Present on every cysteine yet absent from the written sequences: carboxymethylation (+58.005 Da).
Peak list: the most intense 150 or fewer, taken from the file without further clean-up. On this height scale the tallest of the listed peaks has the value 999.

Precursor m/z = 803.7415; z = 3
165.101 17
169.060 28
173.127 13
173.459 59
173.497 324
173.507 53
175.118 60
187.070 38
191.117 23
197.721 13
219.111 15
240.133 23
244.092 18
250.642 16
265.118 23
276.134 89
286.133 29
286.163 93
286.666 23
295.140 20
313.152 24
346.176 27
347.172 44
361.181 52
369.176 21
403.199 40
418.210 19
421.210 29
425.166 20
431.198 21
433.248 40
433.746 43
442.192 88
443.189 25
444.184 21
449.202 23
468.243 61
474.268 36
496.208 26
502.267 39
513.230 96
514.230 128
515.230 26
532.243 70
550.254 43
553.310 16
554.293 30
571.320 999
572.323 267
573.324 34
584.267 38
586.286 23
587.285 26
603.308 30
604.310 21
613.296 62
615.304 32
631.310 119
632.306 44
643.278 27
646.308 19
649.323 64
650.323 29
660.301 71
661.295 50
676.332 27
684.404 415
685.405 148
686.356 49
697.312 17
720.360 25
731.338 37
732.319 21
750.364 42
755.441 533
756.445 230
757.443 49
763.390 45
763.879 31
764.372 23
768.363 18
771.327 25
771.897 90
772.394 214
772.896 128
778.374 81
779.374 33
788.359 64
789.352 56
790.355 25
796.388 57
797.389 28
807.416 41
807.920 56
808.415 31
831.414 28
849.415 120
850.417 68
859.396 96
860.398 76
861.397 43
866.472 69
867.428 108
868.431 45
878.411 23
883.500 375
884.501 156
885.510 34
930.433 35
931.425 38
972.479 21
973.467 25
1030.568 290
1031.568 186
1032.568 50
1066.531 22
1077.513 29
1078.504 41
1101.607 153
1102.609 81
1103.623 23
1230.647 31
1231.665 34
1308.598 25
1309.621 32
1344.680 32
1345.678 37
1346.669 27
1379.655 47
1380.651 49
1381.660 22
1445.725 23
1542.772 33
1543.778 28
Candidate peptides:
#1 EGVYTVFAPTNEAFQALPLGER, firm, 99%
Modified residues: none
Chemical formula: C110H165N27O34
Calculated mass: 2408.2012 Da
Precursor error: +0.6 ppm
Backbone bonds with an ion: 18 of 21
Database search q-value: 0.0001
Neutral mass: 2408.203 Da
Residues the ladder does not order: E1-G2, V3-Y4, G20-E21
Interpreted peaks:
571.320 y5
755.441 y7
684.404 y6
883.500 y8
1030.568 y9
572.323 y5 M+1
756.445 y7 M+1
1031.568 y9 M+1
884.501 y8 M+1
1101.607 y10
685.405 y6 M+1
849.415 b8-18
631.310 b6-18
867.428 b8
513.230 int. PTNEA
286.163 y5^2
771.897 y14^2
276.134 int. FQ
442.192 int. PTNE
778.374 b7-18
1102.609 y10 M+1
660.301 int. PTNEAF
532.243 b5-18
866.472 y8-17
850.417 b8-18 M+1
649.323 b6
175.118 y1
796.388 b7
807.920 y15^2 M+1
361.181 y3
1032.568 y9 M+2
757.443 y7 M+2
1380.651 b13 M+1
1379.655 b13
763.390 y14-17^2
868.431 b8 M+1
347.172 int. AFQ
433.746 y8-17^2
550.254 b5
807.416 y15^2
433.248 y8-18^2
187.070 b2
1345.678 y12 M+1
474.268 y4
573.324 y5 M+2
885.510 y8 M+2
779.374 b7-18 M+1
1542.772 y14
1344.680 y12
808.415 y15^2 M+2
1230.647 y11
554.293 y5-17
650.323 b6 M+1
421.210 a4
169.060 b2-18
1543.778 y14 M+1
797.389 b7 M+1
1308.598 b12
313.152 int. PTN
286.666 y5^2 M+1
1445.725 y13
449.202 b4
191.117 int. FA-28
265.118 int. YT
1381.660 b13 M+2
431.198 b4-18
295.140 int. PTN-18
418.210 int. AFQA
244.092 int. NE
553.310 y5-18
219.111 int. FA

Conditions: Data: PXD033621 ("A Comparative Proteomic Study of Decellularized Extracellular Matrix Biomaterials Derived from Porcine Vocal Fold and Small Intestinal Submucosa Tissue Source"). Biological source: Sus scrofa. The study compares the proteomes of decellularized extracellular matrix (dECM) biomaterials from two porcine tissue sources. Native vocal fold tissue, vocal fold dECM, and a commercial small intestinal submucosa dECM were each analysed in six runs. The sample: material: small intestinal submucosa; treatment: decellularized (commercial). The protein sample was treated with trypsin for digestion. Spectra from Orbitrap Fusion.